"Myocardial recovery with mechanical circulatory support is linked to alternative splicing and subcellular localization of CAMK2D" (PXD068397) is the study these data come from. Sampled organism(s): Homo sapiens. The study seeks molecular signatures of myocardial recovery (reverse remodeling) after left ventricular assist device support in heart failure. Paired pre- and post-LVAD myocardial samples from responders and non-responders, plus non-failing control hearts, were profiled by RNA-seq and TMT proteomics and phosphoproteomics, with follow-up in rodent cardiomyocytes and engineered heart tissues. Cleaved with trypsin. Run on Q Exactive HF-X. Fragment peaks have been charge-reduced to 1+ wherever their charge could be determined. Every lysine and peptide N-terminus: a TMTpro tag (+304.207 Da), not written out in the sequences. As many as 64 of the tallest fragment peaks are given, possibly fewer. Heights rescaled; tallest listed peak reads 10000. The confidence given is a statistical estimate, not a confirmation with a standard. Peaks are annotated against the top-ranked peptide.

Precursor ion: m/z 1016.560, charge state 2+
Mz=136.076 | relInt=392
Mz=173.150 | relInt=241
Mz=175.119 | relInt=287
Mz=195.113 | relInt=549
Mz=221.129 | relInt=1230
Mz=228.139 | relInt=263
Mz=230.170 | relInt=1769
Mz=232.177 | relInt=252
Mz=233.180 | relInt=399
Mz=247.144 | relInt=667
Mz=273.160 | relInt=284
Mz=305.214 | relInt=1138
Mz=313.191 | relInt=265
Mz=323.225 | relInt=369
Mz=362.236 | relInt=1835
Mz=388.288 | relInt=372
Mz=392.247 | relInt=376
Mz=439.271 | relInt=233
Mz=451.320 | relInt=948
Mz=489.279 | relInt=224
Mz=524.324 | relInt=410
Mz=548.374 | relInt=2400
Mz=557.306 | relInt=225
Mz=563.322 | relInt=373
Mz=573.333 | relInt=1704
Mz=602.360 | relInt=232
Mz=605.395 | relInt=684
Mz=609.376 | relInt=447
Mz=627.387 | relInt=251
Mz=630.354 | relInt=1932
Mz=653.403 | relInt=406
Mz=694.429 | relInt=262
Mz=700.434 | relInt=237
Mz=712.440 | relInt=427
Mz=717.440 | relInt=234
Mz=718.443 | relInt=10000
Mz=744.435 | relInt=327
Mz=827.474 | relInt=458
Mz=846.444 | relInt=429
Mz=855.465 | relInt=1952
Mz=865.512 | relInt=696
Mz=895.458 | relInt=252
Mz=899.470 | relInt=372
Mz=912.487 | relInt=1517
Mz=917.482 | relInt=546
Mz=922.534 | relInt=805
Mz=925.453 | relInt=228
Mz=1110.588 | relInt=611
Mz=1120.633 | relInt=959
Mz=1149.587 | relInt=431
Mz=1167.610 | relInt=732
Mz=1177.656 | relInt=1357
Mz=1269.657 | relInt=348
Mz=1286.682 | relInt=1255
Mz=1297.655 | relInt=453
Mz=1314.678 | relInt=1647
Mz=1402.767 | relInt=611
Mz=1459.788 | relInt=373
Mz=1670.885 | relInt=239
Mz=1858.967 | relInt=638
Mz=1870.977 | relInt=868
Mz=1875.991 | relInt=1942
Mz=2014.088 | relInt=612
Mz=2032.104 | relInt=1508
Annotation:
| m/z | ion |
|---|---|
| 451.320 | y1 |
| 548.374 | y2 |
| 605.395 | y3 |
| 718.443 | y4 |
| 865.512 | y5 |
| 922.534 | y6 |
| 1120.633 | y8 |
| 1177.656 | y9 |
| 1402.767 | y11 |
| 1459.788 | y12 |
| 1670.885 | y14 |
| 362.236 | b1 |
| 573.333 | b3 |
| 630.354 | b4 |
| 855.465 | b6 |
| 912.487 | b7 |
| 1110.588 | b9 |
| 1167.610 | b10 |
| 1314.678 | b11 |
| 700.434 | y4-H2O |
| 895.458 | b7-NH3 |
| 1297.655 | b11-NH3 |
| 602.360 | a4 |
| 827.474 | a6 |
| 1286.682 | a11 |
| 2032.104 | p |
| 305.214 | tag ion |
Suggested sequence: GPNGPQGPTGFP(+15.99)GPK
Confidence: fairly high
Mods: oxidation on P12
Intensity explained: 67%
Bonds covered: 11 of 14
Taxon: Homo sapiens